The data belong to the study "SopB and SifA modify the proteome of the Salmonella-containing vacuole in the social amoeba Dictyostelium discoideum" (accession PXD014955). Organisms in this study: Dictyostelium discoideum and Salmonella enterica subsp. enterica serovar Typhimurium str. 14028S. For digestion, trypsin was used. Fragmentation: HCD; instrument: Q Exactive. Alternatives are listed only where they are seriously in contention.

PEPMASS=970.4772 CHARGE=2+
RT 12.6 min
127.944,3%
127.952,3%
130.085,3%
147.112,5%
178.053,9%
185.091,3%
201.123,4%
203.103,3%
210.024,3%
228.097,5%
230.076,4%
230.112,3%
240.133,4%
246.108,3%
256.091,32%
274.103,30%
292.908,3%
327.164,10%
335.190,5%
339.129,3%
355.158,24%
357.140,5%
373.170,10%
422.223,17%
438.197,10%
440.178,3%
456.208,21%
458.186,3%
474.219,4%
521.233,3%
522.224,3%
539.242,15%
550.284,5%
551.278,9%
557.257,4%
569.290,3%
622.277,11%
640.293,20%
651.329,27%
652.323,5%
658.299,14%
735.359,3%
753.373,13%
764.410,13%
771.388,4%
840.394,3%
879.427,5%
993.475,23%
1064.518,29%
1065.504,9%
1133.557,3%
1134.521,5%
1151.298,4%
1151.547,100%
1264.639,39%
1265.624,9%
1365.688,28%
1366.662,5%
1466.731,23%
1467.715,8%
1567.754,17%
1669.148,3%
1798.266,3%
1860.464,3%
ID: DGTVTTTISANDITQSSTK
ID confidence: near certain
Mods: none | Molecular formula: C78H134N22O35 | Calculated monoisotopic mass: 1938.9382 Da | Explained intensity: 73% | Bond coverage: 15 of 18 | Source protein: Protein DD3-3 (DD3-3, Q58A42) | Position in protein: 112-130
Fragment matches:
130.09 y1-NH3
147.11 y1
185.09 internal TT-H2O
201.12 internal TV
203.10 internal TT
230.08 internal ND
230.11 internal TQ
246.11 a3
256.09 b3-H2O
274.10 b3
335.19 y3
355.16 b4-H2O
373.17 b4
422.22 y4
456.21 b5-H2O
474.22 b5
550.28 y5
557.26 b6-H2O
651.33 y6
658.30 b7-H2O
764.41 y7
771.39 b8-H2O
879.43 y8
993.48 y9
1064.52 y10
1133.56 y11-H2O
1134.52 y11-NH3
1151.55 y11
1264.64 y12
1365.69 y13
1466.73 y14
1567.75 y15